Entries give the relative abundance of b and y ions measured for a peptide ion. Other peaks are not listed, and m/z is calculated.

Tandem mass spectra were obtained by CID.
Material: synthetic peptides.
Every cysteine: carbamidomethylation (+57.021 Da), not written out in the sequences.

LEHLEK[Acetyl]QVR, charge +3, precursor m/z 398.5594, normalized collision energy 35
{175.119, 190} y1
{201.627, 10} y3 2+
{243.134, 80} b2
{274.187, 480} y2
{286.679, 250} y4 2+
{311.663, 160} b5 2+
{351.201, 50} y5 2+
{380.193, 300} b3
{402.246, 420} y3
{407.743, 140} y6 2+
{460.745, 260} b7 2+
{476.272, 480} y7 2+
{493.277, 90} b4
{510.280, 70} b8 2+
{540.793, 999} y8 2+
{572.352, 260} y4
{622.320, 180} b5
{701.394, 40} y5
{792.425, 60} b6
{814.478, 40} y6
{920.484, 30} b7

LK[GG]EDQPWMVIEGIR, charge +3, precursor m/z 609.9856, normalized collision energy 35
{175.119, 50} y1
{243.140, 80} b3 2+
{288.203, 180} y2
{294.179, 50} y5 2+
{343.713, 140} y6 2+
{345.224, 689} y3
{356.229, 90} b2
{364.682, 20} b5 2+
{409.234, 200} y7 2+
{413.209, 100} b6 2+
{474.267, 689} y4
{485.272, 40} b3
{502.273, 70} y8 2+
{506.248, 699} b7 2+
{550.800, 549} y9 2+
{571.769, 759} b8 2+
{587.351, 999} y5
{600.299, 340} b4
{614.829, 90} y10 2+
{621.303, 430} b9 2+
{672.342, 40} y11 2+
{677.845, 619} b10 2+
{686.420, 839} y6
{728.357, 659} b5
{736.864, 130} y12 2+
{742.366, 989} b11 2+
{770.877, 310} b12 2+
{817.460, 549} y7
{825.410, 40} b6
{827.419, 200} b13 2+
{857.933, 30} y13 2+
{1003.539, 30} y8
{1011.489, 110} b7
{1100.592, 20} y9
{1142.530, 50} b8
{1241.598, 30} b9

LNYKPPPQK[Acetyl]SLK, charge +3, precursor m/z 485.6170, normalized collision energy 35
{228.134, 130} b2
{347.229, 10} y3
{357.203, 30} b6 2+
{391.198, 30} b3
{405.729, 20} b7 2+
{420.253, 10} y7 2+
{468.779, 240} y8 2+
{469.758, 100} b8 2+
{517.334, 40} y4
{532.827, 170} y9 2+
{614.358, 999} y10 2+
{616.345, 10} b5
{645.393, 30} y5
{654.869, 10} b11 2+
{671.380, 250} y11 2+
{742.446, 50} y6
{936.551, 70} y8

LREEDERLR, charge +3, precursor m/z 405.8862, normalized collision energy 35
{175.119, 50} y1
{288.203, 40} y2
{344.690, 60} y5 2+
{409.212, 70} y6 2+
{464.728, 80} b7 2+
{473.733, 999} y7 2+
{521.270, 30} b8 2+

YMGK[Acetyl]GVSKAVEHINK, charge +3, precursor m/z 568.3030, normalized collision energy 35
{261.156, 10} y2
{295.111, 40} b2
{374.240, 10} y3
{469.775, 30} y8 2+
{482.750, 30} b9 2+
{511.299, 40} y4
{513.291, 20} y9 2+
{522.238, 20} b4
{532.284, 10} b10 2+
{562.825, 90} y10 2+
{591.336, 100} y11 2+
{640.341, 40} y5
{665.335, 30} b12 2+
{676.388, 30} y12 2+
{678.328, 20} b6
{704.899, 999} y13 2+
{721.877, 20} b13 2+
{739.410, 20} y6
{770.419, 170} y14 2+
{778.898, 50} b14 2+
{810.447, 20} y7

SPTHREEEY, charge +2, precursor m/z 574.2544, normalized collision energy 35
{182.081, 50} y1
{185.092, 20} b2
{286.140, 20} b3
{311.124, 20} y2
{354.675, 20} b6 2+
{419.196, 130} b7 2+
{423.199, 50} b4
{431.688, 130} y6 2+
{440.166, 70} y3
{482.212, 420} y7 2+
{483.717, 999} b8 2+
{530.738, 170} y8 2+
{708.342, 60} b6
{725.310, 160} y5
{837.385, 120} b7
{862.369, 210} y6
{963.417, 130} y7
{966.428, 60} b8

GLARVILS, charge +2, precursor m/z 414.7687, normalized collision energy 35
{171.113, 50} b2
{199.629, 100} b4 2+
{219.134, 390} y2
{242.150, 20} b3
{305.705, 60} b6 2+
{332.218, 30} y3
{362.247, 999} b7 2+
{386.258, 30} y7 2+
{398.251, 30} b4
{431.286, 10} y4
{497.319, 70} b5
{587.388, 20} y5
{610.404, 739} b6
{658.425, 130} y6
{723.488, 749} b7

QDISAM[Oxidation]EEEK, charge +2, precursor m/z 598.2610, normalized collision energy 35
{244.093, 83} b2
{276.155, 125} y2
{341.142, 42} y5 2+
{357.177, 208} b3
{405.198, 83} y3
{420.176, 83} y7 2+
{444.209, 83} b4
{476.718, 208} y8 2+
{515.246, 83} b5
{534.241, 416} y4
{662.281, 83} b6
{681.276, 416} y5
{752.313, 458} y6
{791.324, 42} b7
{839.345, 999} y7
{920.367, 42} b8
{952.429, 291} y8
{1049.409, 125} b9

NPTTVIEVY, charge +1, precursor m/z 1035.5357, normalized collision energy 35
{513.267, 60} b5
{523.276, 10} y4
{626.351, 130} b6
{723.392, 30} y6
{755.393, 340} b7
{854.462, 999} b8
{921.493, 20} y8

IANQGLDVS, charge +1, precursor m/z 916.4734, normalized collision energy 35
{427.230, 48} b4
{484.251, 16} b5
{597.336, 97} b6
{618.309, 48} y6
{712.362, 290} b7
{732.352, 113} y7
{803.389, 32} y8
{811.431, 999} b8

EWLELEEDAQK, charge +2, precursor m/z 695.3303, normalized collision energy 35
{275.171, 30} y2
{316.129, 80} b2
{346.208, 60} y3
{429.213, 70} b3
{461.235, 250} y4
{537.769, 150} y9 2+
{558.256, 90} b4
{590.278, 500} y5
{630.809, 40} y10 2+
{671.340, 140} b5
{719.321, 969} y6
{800.383, 80} b6
{832.405, 999} y7
{929.425, 80} b7
{961.447, 609} y8
{1044.452, 30} b8
{1074.531, 320} y9
{1115.489, 40} b9
{1243.548, 90} b10

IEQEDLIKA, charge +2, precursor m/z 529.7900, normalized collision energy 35
{218.150, 340} y2
{243.134, 360} b2
{331.234, 80} y3
{371.193, 80} b3
{408.727, 130} y7 2+
{444.318, 70} y4
{473.248, 130} y8 2+
{485.266, 200} b8 2+
{500.235, 60} b4
{559.345, 90} y5
{615.262, 50} b5
{688.388, 230} y6
{728.346, 130} b6
{816.446, 999} y7
{841.430, 749} b7
{945.489, 110} y8

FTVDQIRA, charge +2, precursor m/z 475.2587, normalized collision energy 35
{246.156, 160} y2
{249.123, 360} b2
{348.192, 10} b3
{351.201, 60} y6 2+
{359.240, 140} y3
{401.725, 60} y7 2+
{430.735, 340} b7 2+
{463.219, 110} b4
{487.299, 140} y4
{591.277, 60} b5
{602.326, 519} y5
{701.394, 999} y6
{704.361, 50} b6
{802.442, 80} y7

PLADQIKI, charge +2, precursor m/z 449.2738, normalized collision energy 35
{132.102, 40} y1
{211.144, 270} b2
{260.197, 180} y2
{282.181, 70} b3
{373.281, 60} y3
{383.727, 350} b7 2+
{397.208, 220} b4
{400.747, 20} y7 2+
{501.340, 120} y4
{525.267, 110} b5
{616.366, 120} y5
{638.351, 619} b6
{687.404, 999} y6
{766.446, 200} b7
{800.488, 150} y7